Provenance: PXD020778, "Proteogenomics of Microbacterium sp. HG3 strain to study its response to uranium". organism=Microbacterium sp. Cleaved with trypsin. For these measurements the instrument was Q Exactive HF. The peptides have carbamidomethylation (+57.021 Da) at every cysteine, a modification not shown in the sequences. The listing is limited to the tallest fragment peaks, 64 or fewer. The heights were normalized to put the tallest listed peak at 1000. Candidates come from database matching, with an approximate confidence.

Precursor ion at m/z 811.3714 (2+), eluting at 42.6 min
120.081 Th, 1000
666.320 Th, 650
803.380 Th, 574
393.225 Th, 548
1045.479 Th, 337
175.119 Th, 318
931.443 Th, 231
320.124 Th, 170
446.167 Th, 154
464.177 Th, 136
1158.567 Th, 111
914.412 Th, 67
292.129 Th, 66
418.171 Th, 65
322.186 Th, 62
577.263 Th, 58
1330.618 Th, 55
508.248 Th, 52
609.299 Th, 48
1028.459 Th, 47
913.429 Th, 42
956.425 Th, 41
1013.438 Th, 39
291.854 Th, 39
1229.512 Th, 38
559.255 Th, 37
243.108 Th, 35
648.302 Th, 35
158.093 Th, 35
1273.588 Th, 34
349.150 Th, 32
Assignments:
ion	m/z
y1 +R	175.119
y2 +F	322.186
y3 +A	393.225
y4 +D	508.248
y5 +T	609.299
y6 +G	666.320
y7 +H	803.380
y8 +Q	931.443
y9 +N	1045.479
y10 +L	1158.567
y11 +D	1273.588
y12 +G	1330.618
b3 +SGF	292.129
b4 +G	349.150
b5 +D	464.177
b6 +L	577.263
b9 +NQH	956.425
b10 +G	1013.438
b12 +TD	1229.512
y1-NH3	158.093
y6-H2O	648.302
y8-H2O	913.429
y8-NH3	914.412
y9-NH3	1028.459
b5-H2O	446.167
b6-H2O	559.255
internal NQ	243.108
internal FGD	320.124
imm. F	120.081
Shortlist:
- SGFGDLNQHGTDAFR 99%
Modified residues: none; Mass error: +0.1 ppm; Backbone bonds with an ion: 12 of 14